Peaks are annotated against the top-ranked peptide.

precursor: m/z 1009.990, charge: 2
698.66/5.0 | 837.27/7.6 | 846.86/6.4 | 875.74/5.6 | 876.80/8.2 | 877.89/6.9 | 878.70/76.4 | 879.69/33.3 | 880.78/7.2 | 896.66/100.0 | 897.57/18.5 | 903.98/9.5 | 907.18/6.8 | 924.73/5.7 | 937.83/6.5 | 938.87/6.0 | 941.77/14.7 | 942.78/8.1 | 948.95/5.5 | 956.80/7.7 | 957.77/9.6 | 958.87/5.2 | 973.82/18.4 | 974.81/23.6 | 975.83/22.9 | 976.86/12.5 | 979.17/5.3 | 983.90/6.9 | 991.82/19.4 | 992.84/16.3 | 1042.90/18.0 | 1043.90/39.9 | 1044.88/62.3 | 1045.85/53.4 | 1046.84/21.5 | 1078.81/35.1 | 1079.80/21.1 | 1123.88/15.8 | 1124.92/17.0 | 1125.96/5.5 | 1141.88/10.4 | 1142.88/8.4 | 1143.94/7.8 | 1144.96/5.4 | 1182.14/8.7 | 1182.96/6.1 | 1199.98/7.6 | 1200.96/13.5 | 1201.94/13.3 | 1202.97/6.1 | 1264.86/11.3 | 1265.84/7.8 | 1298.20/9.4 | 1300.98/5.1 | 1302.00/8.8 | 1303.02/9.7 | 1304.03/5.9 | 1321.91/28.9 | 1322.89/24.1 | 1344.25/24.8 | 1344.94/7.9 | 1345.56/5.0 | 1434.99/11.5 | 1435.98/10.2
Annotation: 878.70 y7 | 1078.81 y9 | 879.69 y7 isotope | 1321.91 y11 | 1322.89 y11 isotope | 1079.80 y9 isotope | 991.82 y8 | 1124.92 b10-NH3 | 1123.88 b10-H2O | 941.77 b8 | 1434.99 y12 | 1264.86 y10 | 1141.88 b10 | 1435.98 y12 isotope | 1142.88 b10 isotope | 942.78 b8 isotope | 1265.84 y10 isotope | 924.73 b8-NH3 | 1125.96 b10-NH3 isotope | 698.66 b6
Top hit: ENLDILGWSIPDEDFQK 90%
Formula: C91H135N21O31; Share of listed intensity explained: 36%; Bond coverage: 6 of 16; Neutral mass: 2017.965 Da

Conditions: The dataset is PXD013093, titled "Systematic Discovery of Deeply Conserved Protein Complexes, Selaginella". The sample was prepared from Selaginella moellendorffii. The sample: run type: fraction series; material: green tissue; extract: native protein extract, size exclusion chromatography; fraction: SEC fraction 26. The protease used was trypsin. The data come from Orbitrap Fusion Lumos. The fragment scans are low resolution (about ±0.5 m/z).